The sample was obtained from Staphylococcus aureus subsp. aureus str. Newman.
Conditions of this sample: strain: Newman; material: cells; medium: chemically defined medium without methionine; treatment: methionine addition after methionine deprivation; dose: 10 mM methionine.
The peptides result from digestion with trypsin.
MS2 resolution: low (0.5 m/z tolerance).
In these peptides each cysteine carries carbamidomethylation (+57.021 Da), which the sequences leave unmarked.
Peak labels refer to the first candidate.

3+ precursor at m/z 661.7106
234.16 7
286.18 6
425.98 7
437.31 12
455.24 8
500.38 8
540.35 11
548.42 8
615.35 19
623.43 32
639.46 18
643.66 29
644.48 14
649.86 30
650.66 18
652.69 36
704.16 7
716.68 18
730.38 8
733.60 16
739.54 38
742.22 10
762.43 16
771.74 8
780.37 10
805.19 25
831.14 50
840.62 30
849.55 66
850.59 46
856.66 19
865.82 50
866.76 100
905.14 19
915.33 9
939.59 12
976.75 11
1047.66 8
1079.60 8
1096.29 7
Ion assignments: 733.60 -> y6, 976.75 -> y8 +NE, 1047.66 -> y9 +A, 716.68 -> y13²⁺, 780.37 -> y14²⁺ +Q, 831.14 -> y15²⁺ +T, 866.76 -> y16²⁺ +A, 623.43 -> y17³⁺ +K[Label:13C(6)15N(2)], 865.82 -> b16²⁺, 915.33 -> b17²⁺ +V, 615.35 -> y5-NH3, 548.42 -> y15-H2O³⁺, 234.16 -> b2-H2O, 856.66 -> b16-H2O²⁺
Candidate sequences:
- DK[Label:13C(6)15N(2)]ATQLGTIANETIK[Label:13C(6)15N(2)]EVK[Label:13C(6)15N(2)], 0.99
Modified residues: a heavy SILAC label on K2, a heavy SILAC label on K15 and a heavy SILAC label on K18 | Elemental formula: C66[13C]18H147N17[15N]6O30 | Error: -0.5 ppm | Explained intensity: 42% | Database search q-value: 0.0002 | Protein: Uncharacterized protein (NWMN_1645, A0A0H3K8U0) | Residues: 51-68 | Precursor neutral mass: 1982.110 Da | Order not shown by the fragments: L6-I9, N11-E12, T13-E16